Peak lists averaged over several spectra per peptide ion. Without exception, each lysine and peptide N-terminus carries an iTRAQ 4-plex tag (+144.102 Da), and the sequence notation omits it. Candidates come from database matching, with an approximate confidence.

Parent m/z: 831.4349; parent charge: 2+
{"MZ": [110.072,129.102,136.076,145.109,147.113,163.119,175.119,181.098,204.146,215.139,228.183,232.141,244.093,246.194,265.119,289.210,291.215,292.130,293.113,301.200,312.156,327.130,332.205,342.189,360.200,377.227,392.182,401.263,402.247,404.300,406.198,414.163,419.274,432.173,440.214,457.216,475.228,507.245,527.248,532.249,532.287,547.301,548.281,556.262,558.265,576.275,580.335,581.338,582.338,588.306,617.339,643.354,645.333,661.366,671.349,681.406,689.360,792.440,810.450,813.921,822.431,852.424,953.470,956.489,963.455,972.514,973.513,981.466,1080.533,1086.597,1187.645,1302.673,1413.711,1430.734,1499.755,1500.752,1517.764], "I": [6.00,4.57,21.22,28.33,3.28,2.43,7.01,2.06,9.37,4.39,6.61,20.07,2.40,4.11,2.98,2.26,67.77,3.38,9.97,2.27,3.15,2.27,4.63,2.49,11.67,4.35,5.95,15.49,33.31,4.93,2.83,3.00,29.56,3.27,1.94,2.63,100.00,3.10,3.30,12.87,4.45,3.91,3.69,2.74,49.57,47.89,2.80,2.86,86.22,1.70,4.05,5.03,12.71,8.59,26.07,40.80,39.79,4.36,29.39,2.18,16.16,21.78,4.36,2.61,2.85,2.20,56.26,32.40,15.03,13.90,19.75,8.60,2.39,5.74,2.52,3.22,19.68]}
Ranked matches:
1. SQDTIYEVYQK [0.99]
Elemental formula: C69[13C]6H116N16[15N]2O24
Matched intensity: 86%
Bond coverage: 10 of 10
Fragment ions: [(291.215, "y1+"), (419.274, "y2+"), (582.338, "y3+"), (681.406, "y4+"), (810.450, "y5+"), (973.513, "y6+"), (1086.597, "y7+"), (1187.645, "y8+"), (1302.673, "y9+"), (1430.734, "y10+"), (232.141, "b1+"), (360.200, "b2+"), (475.228, "b3+"), (576.275, "b4+"), (689.360, "b5+"), (852.424, "b6+"), (981.466, "b7+"), (1080.533, "b8+"), (401.263, "y2-H2O+"), (402.247, "y2-NH3+"), (792.440, "y5-H2O+"), (956.489, "y6-NH3+"), (1413.711, "y10-NH3+"), (342.189, "b2-H2O+"), (457.216, "b3-H2O+"), (558.265, "b4-H2O+"), (671.349, "b5-H2O+"), (963.455, "b7-H2O+"), (204.146, "a1+"), (332.205, "a2+"), (548.281, "a4+"), (661.366, "a5+"), (953.470, "a7+"), (822.431, "p-H2O++"), (215.139, "TI internal"), (244.093, "QD internal"), (265.119, "YE-CO internal"), (292.130, "YQ internal"), (293.113, "YE internal"), (392.182, "YEV internal"), (406.198, "IYE internal"), (507.245, "TIYE internal"), (136.076, "immonium Y"), (145.109, "tag ion")]

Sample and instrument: The biological material was derived from Plasmodium falciparum. Precursor fragmentation: HCD.